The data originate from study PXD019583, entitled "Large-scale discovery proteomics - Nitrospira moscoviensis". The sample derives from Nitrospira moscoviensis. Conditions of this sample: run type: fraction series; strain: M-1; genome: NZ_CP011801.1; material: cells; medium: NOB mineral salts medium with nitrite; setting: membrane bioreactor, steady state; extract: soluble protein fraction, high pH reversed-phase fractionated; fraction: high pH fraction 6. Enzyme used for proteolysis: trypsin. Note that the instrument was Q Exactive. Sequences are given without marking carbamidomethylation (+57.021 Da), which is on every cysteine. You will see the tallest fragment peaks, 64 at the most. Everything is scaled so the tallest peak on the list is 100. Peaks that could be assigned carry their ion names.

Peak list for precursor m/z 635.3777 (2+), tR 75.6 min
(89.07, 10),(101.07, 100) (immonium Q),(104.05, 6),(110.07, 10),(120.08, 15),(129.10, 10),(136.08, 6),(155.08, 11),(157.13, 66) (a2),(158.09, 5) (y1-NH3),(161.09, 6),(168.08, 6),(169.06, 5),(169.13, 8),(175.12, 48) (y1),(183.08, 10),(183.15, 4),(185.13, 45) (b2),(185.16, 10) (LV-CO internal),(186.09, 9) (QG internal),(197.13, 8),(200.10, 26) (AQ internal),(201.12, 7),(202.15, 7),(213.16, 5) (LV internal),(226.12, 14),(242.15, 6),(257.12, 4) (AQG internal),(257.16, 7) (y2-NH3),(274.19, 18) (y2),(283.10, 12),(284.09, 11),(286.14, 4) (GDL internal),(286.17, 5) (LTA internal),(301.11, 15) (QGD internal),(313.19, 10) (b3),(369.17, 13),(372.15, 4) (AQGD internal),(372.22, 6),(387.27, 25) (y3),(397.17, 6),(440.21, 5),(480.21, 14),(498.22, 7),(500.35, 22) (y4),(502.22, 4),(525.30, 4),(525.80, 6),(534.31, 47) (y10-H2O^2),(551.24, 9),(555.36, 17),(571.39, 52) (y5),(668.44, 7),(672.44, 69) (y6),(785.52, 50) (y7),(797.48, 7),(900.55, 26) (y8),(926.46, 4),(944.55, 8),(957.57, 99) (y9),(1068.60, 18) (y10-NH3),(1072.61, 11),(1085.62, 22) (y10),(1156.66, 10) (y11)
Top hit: LAQGDLTALLVR
ID confidence: 99%
Modified residues: none | Monoisotopic mass: 1268.7452 Da | Error: -3.5 ppm | Explained intensity: 73% | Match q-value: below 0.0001 | Organism: Nitrospira moscoviensis | Order not shown by the fragments: none
Probably mixed in: VPGAFEIPLVAR (2+, m/z 634.87): b2 197.13, y5 555.36, y6 668.44, y7 797.48, y8 944.55, y10 1072.61